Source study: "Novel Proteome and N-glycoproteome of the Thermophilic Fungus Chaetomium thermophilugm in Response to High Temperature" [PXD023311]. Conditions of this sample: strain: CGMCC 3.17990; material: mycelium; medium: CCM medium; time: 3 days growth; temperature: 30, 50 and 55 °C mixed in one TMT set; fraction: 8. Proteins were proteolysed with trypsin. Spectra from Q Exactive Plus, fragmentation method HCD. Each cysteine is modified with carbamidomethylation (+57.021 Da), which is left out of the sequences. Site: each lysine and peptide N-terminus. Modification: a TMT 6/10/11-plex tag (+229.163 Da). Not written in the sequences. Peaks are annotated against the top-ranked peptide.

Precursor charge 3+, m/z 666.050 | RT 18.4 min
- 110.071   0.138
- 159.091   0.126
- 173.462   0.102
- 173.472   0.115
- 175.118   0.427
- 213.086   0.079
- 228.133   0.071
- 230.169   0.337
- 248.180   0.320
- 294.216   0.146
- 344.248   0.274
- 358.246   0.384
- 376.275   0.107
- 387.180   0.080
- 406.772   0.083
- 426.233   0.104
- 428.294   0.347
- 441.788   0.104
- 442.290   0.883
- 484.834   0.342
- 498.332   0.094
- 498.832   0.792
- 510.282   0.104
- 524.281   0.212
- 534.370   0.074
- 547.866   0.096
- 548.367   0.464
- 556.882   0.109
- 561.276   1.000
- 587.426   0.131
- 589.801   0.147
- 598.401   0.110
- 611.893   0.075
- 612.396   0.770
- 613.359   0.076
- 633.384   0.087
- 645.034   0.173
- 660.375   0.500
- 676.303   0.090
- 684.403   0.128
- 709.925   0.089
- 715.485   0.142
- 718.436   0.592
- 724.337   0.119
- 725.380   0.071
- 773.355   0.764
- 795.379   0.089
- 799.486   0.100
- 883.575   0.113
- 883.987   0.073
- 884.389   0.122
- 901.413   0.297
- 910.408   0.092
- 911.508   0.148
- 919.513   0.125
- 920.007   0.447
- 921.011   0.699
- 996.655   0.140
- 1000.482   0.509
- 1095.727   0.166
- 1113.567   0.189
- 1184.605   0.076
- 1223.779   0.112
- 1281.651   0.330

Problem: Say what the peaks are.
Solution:
m/z 175.118: y1
m/z 561.276: y4
m/z 676.303: y5
m/z 773.355: y6
m/z 387.180: y6^2
m/z 901.413: y7
m/z 1000.482: y8
m/z 1113.567: y9
m/z 1184.605: y10
m/z 1281.651: y11
m/z 587.426: b1
m/z 294.216: b1^2
m/z 715.485: b2
m/z 358.246: b2^2
m/z 406.772: b3^2
m/z 883.575: b4
m/z 442.290: b4^2
m/z 996.655: b5
m/z 498.832: b5^2
m/z 1095.727: b6
m/z 548.367: b6^2
m/z 1223.779: b7
m/z 612.396: b7^2
m/z 718.436: b9^2
m/z 911.508: b12^2
m/z 884.389: y7-NH3
m/z 709.925: b9-NH3^2
m/z 660.375: precursor-NH3^3
m/z 213.086: int PD
m/z 228.133: int VQ
m/z 159.091: W immonium
m/z 230.169: intact tag

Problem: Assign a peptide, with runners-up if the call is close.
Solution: KQPAIVQPDWAER
ID confidence: almost certain, 99%

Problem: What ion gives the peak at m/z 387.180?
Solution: The peak at m/z 387.180 belongs to y6^2, i.e. the last 6 residues (PDWAER), charge 2+.

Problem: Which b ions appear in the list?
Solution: b1, b2, b3, b4, b5, b6, b7, b9 and b12.